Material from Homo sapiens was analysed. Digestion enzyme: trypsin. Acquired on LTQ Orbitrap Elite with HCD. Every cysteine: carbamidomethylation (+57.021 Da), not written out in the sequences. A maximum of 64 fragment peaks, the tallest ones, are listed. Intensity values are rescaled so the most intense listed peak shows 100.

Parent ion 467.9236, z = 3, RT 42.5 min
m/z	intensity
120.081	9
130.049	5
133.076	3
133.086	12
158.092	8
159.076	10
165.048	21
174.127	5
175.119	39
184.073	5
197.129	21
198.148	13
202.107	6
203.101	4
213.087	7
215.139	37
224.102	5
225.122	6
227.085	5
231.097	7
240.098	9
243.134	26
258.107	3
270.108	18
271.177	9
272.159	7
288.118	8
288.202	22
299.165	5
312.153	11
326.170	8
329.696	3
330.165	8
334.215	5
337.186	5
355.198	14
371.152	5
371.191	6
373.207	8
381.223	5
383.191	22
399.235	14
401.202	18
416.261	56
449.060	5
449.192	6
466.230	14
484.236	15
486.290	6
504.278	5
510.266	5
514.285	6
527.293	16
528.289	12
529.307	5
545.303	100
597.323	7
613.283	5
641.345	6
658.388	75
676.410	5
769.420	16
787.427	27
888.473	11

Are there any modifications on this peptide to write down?
No.

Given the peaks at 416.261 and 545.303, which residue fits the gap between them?
The match is glutamate (E): gap 129.042, residue mass 129.043.

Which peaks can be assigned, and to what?
158.092 is y(1)-NH3 | 159.076 is int. SA | 175.119 is y(1) | 203.101 is int. TE-CO | 213.087 is int. TE-H2O | 215.139 is a(2) | 225.122 is b(2)-H2O | 231.097 is int. TE | 240.098 is int. EQ-H2O | 243.134 is b(2) | 258.107 is int. EQ | 270.108 is int. ESA-H2O | 271.177 is y(2)-NH3 | 272.159 is int. SAL | 288.118 is int. ESA | 288.202 is y(2) | 312.153 is b(3)-H2O | 329.696 is y(5)++ | 330.165 is b(3) | 371.191 is int. LEQ | 373.207 is a(4) | 383.191 is b(4)-H2O | 399.235 is y(3)-NH3 | 401.202 is b(4) | 416.261 is y(3) | 486.290 is a(5) | 514.285 is b(5) | 527.293 is y(4)-H2O | 528.289 is y(9)-NH3++ | 545.303 is y(4) | 597.323 is b(6)-H2O | 658.388 is y(5) | 769.420 is y(6)-H2O | 787.427 is y(6) | 888.473 is y(7)

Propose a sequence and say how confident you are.
LESALTELEQLR - 99%